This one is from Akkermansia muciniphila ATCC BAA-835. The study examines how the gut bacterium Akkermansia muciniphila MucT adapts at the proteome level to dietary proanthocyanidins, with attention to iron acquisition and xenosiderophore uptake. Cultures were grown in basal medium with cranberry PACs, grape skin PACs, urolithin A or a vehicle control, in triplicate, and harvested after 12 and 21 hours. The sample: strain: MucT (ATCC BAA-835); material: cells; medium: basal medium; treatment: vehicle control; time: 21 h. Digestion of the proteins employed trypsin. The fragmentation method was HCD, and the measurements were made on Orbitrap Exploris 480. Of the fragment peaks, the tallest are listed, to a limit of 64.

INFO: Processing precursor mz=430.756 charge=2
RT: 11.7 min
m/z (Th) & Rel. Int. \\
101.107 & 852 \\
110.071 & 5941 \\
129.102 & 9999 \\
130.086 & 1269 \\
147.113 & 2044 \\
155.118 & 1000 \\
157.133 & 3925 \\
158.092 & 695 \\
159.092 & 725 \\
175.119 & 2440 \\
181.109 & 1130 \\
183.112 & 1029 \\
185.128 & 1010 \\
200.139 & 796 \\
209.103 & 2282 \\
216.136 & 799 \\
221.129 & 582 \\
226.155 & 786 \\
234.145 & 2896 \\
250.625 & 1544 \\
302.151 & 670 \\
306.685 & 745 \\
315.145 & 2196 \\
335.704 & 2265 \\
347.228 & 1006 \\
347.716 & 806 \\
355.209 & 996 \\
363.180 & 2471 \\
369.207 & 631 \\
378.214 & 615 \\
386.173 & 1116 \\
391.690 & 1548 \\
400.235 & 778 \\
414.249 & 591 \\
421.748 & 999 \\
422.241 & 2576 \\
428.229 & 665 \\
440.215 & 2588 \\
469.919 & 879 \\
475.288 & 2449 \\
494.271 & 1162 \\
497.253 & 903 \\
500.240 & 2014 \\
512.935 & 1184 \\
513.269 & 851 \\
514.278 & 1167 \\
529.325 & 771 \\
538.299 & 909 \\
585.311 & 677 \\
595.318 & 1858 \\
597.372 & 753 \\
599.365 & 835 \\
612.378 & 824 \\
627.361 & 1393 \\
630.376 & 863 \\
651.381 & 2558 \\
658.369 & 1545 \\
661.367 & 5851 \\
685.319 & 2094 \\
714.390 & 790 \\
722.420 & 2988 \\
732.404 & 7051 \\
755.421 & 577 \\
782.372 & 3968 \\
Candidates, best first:
1. KAWGAISK - 0.90
Modified residues: none | Chemical formula: C40H65N11O10 | Cleavages seen: 6 of 7 | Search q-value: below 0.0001 | Observed mass: 859.497 Da | Order not fixed by the main ion series: G4-A5
Ions assigned:
m/z 147.113: y1+ +K
m/z 234.145: y2+ +S
m/z 347.228: y3+ +I
m/z 475.288: y5+ +GA
m/z 661.367: y6+ +W
m/z 732.404: y7+ +A
m/z 200.139: b2+ +KA
m/z 514.278: b5+ +WGA
m/z 627.361: b6+ +I
m/z 714.390: b7+ +S
m/z 129.102: y1-H2O+
m/z 130.086: y1-NH3+
m/z 216.136: y2-H2O+
m/z 183.112: b2-NH3+
m/z 497.253: b5-NH3+
m/z 101.107: a1+
m/z 599.365: a6+
m/z 421.748: prec-H2O++
m/z 422.241: prec-NH3++
m/z 315.145: internal-AWG
m/z 428.229: internal-WGAI
m/z 159.092: imm(W)
Looks chimeric with: ALEKRPFPPGQHGMR/4 at m/z 430.98, with y1+ 175.119, b2+ 185.128, y3+ 363.180, y4+ 500.240, y6+ 685.319, y7+ 782.372